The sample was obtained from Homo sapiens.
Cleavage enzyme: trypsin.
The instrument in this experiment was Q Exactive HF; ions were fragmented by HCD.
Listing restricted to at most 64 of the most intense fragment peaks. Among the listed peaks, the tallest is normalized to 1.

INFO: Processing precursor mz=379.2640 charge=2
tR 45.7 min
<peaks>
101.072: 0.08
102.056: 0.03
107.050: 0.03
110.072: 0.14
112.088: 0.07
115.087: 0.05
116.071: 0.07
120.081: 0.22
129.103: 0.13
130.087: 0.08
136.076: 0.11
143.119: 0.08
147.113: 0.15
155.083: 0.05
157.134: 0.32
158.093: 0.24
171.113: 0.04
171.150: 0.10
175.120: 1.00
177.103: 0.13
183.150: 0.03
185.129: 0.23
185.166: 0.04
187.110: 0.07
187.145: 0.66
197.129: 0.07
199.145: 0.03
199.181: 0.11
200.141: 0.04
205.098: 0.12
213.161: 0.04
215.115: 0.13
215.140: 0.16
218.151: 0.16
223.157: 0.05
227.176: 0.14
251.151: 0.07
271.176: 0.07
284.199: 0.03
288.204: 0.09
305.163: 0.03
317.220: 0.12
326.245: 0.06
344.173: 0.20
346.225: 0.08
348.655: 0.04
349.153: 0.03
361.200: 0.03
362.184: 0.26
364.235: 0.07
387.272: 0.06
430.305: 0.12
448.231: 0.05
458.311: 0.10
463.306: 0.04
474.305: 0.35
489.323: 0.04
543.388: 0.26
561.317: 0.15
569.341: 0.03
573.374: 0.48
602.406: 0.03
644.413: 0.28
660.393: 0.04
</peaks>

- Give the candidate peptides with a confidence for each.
  - TLILVAK [0.99]

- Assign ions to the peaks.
  129.10	y1-H2O
130.09	y1-NH3
147.11	y1
187.15	a2
197.13	b2-H2O
200.14	y2-H2O
215.14	b2
218.15	y2
284.20	int LVA
317.22	y3
326.25	int ILV
430.31	y4
543.39	y5